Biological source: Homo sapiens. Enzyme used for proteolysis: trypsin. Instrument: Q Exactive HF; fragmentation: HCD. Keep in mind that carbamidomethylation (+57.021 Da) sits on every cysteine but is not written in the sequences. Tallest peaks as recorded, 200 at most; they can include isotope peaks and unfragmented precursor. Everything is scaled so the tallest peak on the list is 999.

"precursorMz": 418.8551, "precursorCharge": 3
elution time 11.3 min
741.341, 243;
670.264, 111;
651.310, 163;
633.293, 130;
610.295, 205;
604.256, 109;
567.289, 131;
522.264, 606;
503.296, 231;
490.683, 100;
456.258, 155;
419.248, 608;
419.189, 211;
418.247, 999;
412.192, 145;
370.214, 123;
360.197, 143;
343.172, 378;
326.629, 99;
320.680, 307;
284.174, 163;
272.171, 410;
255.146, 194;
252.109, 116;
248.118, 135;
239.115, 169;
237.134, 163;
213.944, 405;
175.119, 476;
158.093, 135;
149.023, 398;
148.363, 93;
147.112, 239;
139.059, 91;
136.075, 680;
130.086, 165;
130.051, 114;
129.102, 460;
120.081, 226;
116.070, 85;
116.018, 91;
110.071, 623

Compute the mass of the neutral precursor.
(m/z − 1.00728) × 3 = 1253.543 Da.

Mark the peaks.
y1 (175.119) | y2 (272.171) | y4 (522.264) | y5 (651.310) | b3 (343.172) | b4^2 (252.109) | b5 (604.256) | y1-NH3 (158.093) | y2-NH3 (255.146) | y5-H2O (633.293) | immonium Y (136.075)

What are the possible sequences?
RADCTESYPR
Confidence: high, 99%